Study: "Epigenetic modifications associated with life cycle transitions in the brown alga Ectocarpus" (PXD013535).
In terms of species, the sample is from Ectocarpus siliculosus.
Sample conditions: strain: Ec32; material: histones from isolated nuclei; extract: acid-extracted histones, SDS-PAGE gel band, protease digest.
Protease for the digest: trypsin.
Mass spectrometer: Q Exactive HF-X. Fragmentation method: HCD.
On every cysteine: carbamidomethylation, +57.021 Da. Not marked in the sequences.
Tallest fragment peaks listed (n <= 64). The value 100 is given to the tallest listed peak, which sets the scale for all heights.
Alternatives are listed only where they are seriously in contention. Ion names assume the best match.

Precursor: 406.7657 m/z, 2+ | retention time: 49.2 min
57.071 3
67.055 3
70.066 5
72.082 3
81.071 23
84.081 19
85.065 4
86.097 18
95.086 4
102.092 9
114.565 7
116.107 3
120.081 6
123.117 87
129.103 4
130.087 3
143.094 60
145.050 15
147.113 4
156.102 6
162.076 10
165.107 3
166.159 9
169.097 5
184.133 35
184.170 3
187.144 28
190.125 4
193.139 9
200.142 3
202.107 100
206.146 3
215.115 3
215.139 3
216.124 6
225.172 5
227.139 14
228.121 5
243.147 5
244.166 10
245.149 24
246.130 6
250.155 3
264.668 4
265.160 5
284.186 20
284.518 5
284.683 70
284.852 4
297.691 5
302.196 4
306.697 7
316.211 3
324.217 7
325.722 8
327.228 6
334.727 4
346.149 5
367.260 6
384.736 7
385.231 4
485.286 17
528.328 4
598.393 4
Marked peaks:
ion	m/z
y1	147.113
y2	244.166
y6	598.393
b2	215.139
y1-H2O	129.103
y1-NH3	130.087
y2-NH3	227.139
a2	187.144
immonium P	70.066
immonium K-NH3	84.081
immonium L/I	86.097
Putative IDs: {"TLGLLAPK": "high"}
Molecular formula: C38H69N9O10; Mass error: +0.1 ppm; Bond coverage: 3 of 7; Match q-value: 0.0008; Source protein: Kynurenine 3-Monooxygenase (Esi_0212_0023, D7FRA5); Protein positions: 403-410; Taxon: Ectocarpus siliculosus; Precursor neutral mass: 811.517 Da; Order not fixed by the main ion series: T1-L2, G3-A6